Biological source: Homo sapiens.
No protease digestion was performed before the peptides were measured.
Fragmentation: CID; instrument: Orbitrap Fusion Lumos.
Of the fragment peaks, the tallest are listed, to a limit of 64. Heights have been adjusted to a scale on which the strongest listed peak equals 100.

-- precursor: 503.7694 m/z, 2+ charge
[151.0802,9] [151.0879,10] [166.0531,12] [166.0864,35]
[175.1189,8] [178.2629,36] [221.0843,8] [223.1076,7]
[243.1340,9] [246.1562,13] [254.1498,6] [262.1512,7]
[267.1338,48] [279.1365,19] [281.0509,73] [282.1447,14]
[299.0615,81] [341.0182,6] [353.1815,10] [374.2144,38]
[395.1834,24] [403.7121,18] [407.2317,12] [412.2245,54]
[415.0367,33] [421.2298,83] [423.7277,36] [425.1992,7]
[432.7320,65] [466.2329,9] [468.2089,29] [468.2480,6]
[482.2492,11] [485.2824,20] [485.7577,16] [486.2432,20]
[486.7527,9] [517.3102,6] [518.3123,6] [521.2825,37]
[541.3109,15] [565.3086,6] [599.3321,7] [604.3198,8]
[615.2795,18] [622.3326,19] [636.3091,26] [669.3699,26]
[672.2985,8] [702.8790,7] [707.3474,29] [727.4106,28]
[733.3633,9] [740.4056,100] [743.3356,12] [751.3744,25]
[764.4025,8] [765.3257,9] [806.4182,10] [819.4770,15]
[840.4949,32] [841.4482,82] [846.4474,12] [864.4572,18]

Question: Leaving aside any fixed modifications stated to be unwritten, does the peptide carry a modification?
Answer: No, there is none to report.

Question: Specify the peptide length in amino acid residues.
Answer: Residues: 9.

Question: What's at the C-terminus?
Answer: That is phenylalanine (F).

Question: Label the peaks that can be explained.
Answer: 166.0864 (y1 +F) | 267.1338 (y2 +T) | 466.2329 (y4 +QA) | 622.3326 (y5 +R) | 751.3744 (y6 +E) | 864.4572 (y7 +L) | 432.7320 (y7^2+) | 468.2480 (y8^2+ +A) | 541.3109 (b5) | 669.3699 (b6 +Q) | 740.4056 (b7 +A) | 841.4482 (b8 +T) | 421.2298 (b8^2+) | 604.3198 (y5-H2O) | 733.3633 (y6-H2O) | 846.4474 (y7-H2O) | 423.7277 (y7-H2O^2+) | 262.1512 (b5-H2O^2+) | 412.2245 (b8-H2O^2+) | 243.1340 (int. LE)

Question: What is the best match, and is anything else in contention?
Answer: AALERQATF [99%]

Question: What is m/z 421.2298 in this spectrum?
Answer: The peak at m/z 421.2298 belongs to b8^2+, i.e. the first 8 residues (AALERQAT), charge 2+.

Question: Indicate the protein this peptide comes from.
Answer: Laminin subunit beta-2 (LAMB2, P55268), residues 736 to 744.

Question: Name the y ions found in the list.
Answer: y1, y2, y4, y5, y6, y7 and y8.

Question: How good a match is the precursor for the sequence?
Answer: The theoretical value, m/z 503.7694, yields a relative error of -0.1 ppm.